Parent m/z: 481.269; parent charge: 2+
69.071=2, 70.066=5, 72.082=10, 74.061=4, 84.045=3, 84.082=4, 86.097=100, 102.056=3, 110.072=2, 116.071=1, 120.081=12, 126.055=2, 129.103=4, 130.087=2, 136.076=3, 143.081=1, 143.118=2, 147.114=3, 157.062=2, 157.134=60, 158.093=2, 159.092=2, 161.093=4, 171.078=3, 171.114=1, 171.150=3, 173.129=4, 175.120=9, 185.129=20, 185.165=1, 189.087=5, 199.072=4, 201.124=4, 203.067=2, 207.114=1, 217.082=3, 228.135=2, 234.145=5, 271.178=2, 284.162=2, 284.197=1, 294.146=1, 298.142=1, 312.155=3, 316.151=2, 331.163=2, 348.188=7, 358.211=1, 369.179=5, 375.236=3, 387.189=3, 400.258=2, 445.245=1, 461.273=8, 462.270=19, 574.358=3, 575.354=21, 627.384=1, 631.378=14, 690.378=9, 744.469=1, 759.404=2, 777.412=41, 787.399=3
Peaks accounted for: 175.120 -> y1+ +R, 375.236 -> y3+ +SL, 462.270 -> y4+ +S, 575.354 -> y5+ +I, 690.378 -> y6+ +D, 777.412 -> y7+ +S, 185.129 -> b2+ +AL, 387.189 -> b4+ +SD, 158.093 -> y1-NH3+, 271.178 -> y2-NH3+, 358.211 -> y3-NH3+, 445.245 -> y4-NH3+, 759.404 -> y7-H2O+, 369.179 -> b4-H2O+, 157.134 -> a2+, 173.129 -> internal LS-CO, 201.124 -> internal LS, 203.067 -> internal SD, 298.142 -> internal LSD-H2O, 316.151 -> internal LSD, 86.097 -> L/I immonium
Match: ALSDISSLR, high, 99%
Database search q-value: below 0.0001
Source protein: Nuclear segregation protein Bfr1 (FUG_LOCUS462797, A0A2H3FDB3)
Residues: 154-162
Organism: Gibberella zeae
Order not shown by the fragments: A1-L2, S7-L8

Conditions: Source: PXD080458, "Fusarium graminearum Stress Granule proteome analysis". The sample was taken from Fusarium graminearum. Experimental condition: extract: stress granule-enriched fraction. The protein sample was treated with trypsin for digestion. The instrument used was Q Exactive.